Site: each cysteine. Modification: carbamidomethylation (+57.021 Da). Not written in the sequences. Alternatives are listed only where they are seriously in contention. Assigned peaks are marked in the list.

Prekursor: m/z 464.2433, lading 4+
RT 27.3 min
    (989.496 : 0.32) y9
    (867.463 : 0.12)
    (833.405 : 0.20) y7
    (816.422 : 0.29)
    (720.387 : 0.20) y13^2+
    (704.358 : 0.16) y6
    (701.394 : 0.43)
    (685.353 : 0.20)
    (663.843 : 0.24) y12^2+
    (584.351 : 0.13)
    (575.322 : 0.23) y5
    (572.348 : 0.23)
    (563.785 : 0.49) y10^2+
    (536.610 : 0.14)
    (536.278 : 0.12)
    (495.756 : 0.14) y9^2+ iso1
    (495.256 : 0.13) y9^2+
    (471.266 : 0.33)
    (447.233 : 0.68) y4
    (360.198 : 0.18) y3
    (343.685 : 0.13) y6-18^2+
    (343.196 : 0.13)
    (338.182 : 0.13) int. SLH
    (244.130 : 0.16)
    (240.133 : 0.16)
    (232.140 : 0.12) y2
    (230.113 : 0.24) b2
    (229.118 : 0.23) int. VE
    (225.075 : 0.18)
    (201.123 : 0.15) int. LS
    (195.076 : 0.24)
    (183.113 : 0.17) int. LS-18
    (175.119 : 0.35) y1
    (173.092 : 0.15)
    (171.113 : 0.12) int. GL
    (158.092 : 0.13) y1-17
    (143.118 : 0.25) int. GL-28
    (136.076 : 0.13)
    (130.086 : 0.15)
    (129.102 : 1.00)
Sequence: TQQGLSLHGVEEKSQGR
Match probability: 0.99
Mass error: +2.7 ppm
Share of listed intensity explained: 54%
Bonds covered: 12 of 16
From protein: Transcriptional regulator BldD (bldD, A0ABY6I274)
Protein's organism: Streptomyces peucetius
Order not shown by the fragments: T1-Q2, Q3-G4, S6-L7, G9-V10
Likely co-fragmented peptide: TAAVIPAAGR, charge 2, m/z 463.78; its peaks: b2 at 173.092, b3 at 244.130, b4 at 343.196, y5 at 471.266, y6 at 584.351

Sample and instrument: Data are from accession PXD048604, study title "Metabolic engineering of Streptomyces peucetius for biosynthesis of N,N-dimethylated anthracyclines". The sample comes from Streptomyces peucetius subsp. caesius. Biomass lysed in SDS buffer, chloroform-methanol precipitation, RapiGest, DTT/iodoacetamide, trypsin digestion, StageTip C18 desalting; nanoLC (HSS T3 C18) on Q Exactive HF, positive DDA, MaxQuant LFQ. The enzyme used for digestion was trypsin. Spectra were recorded on Q Exactive HF using HCD fragmentation.